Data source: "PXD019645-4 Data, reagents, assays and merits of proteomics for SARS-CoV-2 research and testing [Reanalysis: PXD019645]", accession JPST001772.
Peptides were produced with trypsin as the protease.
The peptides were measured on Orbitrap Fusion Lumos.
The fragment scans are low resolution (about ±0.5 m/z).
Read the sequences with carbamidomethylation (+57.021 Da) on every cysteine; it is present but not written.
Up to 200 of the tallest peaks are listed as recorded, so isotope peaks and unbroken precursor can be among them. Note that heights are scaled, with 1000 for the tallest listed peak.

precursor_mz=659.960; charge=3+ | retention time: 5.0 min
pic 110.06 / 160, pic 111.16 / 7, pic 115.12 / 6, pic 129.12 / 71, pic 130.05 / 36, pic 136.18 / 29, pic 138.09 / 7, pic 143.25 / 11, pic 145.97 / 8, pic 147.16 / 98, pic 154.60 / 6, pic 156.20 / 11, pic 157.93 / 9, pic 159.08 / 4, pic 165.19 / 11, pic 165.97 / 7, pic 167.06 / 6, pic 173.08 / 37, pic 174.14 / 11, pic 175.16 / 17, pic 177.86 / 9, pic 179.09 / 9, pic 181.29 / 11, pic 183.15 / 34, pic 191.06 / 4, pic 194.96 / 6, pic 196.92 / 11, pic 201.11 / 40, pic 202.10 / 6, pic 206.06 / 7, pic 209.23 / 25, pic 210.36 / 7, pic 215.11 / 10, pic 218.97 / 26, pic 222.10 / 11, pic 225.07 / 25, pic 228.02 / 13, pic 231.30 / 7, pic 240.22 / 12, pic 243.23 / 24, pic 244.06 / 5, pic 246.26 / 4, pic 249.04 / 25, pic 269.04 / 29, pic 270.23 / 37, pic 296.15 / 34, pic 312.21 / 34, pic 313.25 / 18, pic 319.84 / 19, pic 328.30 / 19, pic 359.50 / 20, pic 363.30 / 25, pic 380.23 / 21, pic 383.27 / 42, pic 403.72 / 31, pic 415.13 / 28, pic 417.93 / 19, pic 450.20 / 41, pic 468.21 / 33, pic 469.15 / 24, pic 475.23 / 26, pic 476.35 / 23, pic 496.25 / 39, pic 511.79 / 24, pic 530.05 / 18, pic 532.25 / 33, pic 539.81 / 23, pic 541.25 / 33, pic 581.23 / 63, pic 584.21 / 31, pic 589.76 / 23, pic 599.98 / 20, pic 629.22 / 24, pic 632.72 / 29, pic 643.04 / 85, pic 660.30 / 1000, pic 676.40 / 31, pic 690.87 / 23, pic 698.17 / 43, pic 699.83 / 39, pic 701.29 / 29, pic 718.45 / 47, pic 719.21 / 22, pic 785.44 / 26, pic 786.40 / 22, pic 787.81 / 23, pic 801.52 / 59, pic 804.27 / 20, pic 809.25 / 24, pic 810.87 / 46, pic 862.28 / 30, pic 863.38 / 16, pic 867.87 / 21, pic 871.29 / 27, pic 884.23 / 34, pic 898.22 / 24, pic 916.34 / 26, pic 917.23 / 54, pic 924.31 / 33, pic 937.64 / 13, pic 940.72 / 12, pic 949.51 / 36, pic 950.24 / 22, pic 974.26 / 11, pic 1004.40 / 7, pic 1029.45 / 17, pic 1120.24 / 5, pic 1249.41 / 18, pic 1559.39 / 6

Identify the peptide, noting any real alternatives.
1. LSSAHSMSDLSGSHMSSEK (firm)

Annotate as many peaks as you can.
Imm-H at 110.06; y1-H2O at 129.12; y1 at 147.16; b2-H2O at 183.15; b2 at 201.11; b3-H2O at 270.23; y3 at 363.30; y4 at 450.20; y9²⁺ at 475.23; b5 at 496.25; y5 at 581.23; y11²⁺ at 589.76; y12²⁺ at 632.72; y13²⁺ at 698.17; y6-NH3 at 701.29; y6 at 718.45; y8 at 862.28; y8 iso1 at 863.38; y9 at 949.51; b10 at 1029.45

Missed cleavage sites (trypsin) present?
No.

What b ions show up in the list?
b2, b5 and b10.